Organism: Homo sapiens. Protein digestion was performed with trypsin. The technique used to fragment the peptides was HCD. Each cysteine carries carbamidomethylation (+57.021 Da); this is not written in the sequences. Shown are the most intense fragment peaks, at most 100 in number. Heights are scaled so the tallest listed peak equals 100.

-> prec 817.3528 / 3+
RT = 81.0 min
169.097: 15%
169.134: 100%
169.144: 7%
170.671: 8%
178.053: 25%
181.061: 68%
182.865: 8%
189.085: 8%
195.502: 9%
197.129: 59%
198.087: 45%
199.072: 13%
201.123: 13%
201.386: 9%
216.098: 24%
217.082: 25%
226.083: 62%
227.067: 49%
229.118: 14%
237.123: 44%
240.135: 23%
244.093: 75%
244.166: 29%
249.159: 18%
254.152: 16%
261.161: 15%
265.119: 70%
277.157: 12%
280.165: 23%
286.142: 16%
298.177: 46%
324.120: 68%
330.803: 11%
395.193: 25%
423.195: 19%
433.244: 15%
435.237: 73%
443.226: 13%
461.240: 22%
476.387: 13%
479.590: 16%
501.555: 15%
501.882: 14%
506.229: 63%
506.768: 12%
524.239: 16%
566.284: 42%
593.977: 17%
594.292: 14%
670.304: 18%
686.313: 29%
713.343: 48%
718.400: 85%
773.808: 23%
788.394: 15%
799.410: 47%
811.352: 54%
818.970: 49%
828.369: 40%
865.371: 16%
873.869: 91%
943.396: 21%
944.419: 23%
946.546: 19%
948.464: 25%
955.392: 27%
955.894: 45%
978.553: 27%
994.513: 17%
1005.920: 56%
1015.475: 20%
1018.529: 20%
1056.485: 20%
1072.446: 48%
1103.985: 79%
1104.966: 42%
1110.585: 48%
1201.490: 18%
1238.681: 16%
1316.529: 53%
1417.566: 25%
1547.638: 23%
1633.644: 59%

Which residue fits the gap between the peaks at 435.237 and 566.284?
The spacing comes out at 131.047. That corresponds to methionine (M), residue mass 131.040.

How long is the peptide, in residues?
Residue count: 20.

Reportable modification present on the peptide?
No, none to report.

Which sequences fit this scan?
1. QDPVTYISETDEEDDFMCKK (confidence 99%)

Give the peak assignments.
435.24  y3
566.28  y4
713.34  y5
828.37  y6
943.40  y7
1072.45  y8
1201.49  y9
1316.53  y10
1417.57  y11
773.81  y12^2
1633.64  y13
873.87  y14^2
955.39  y15^2
1005.92  y16^2
1103.99  y18^2
244.09  b2
226.08  b2-18
227.07  b2-17
324.12  b3-17
423.20  b4-17
524.24  b5-17
686.31  b6-18
799.41  b7-18
1015.48  b9-18
216.10  a2
811.35  p-18^3
169.13  int. PV-28
197.13  int. PV
199.07  int. SE-18
201.12  int. VT
217.08  int. SE
237.12  int. TY-28
249.16  int. YI-28
265.12  int. TY
277.16  int. YI
280.17  int. PVT-18
298.18  int. PVT
461.24  int. PVTY
955.89  y15^2 13C

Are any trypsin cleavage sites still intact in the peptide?
1, C-terminal to K19.

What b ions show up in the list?
b2.

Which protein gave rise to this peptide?
Replication factor C subunit 1 (RFC1, P35251), residues 101 to 120.

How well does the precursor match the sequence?
The deviation from the calculated m/z of 817.3507 is +2.6 ppm.